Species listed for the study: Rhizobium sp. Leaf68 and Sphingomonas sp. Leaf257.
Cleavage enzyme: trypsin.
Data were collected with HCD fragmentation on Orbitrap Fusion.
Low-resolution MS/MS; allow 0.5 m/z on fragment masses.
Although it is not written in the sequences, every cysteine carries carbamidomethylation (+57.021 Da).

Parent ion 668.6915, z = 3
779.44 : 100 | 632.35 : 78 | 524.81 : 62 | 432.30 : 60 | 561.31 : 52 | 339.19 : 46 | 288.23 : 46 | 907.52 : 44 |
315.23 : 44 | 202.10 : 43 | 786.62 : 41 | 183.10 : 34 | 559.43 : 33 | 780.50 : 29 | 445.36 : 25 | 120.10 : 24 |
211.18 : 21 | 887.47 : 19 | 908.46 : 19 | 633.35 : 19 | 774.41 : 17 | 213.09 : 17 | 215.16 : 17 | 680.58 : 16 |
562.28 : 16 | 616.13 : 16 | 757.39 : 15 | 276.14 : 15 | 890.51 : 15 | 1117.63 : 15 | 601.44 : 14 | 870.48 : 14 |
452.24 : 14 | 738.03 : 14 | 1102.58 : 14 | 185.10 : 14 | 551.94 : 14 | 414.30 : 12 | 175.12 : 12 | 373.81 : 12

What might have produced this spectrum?
SNLVGM[+15.9949]GVLPLQFAEGVTR
Assignment confidence: very high, 99%

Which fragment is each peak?
120.10 Imm-F, 175.12 y1, 185.10 b2-NH3, 202.10 b2, 276.14 y2, 315.23 b3, 414.30 b4, 432.30 y4, 559.43 y10^2, 561.31 y5, 562.28 y5 iso1, 616.13 y11^2, 632.35 y6, 633.35 y6 iso1, 757.39 b8-NH3, 774.41 b8, 779.44 y7, 780.50 y7 iso1, 870.48 b9-NH3, 887.47 b9, 890.51 y8-NH3, 907.52 y8, 908.46 y8 iso1, 1117.63 y10

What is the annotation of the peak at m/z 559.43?
The m/z 559.43 peak is y10^2, meaning the last 10 residues (PLQFAEGVTR), charge 2+.

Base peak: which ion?
Ion: y7. m/z: 779.44. Corresponds to the last 7 residues (FAEGVTR), charge 1+.

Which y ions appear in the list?
y1, y2, y4, y5, y6, y7, y8, y10 and y11.

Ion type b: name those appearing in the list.
b2, b3, b4, b8 and b9.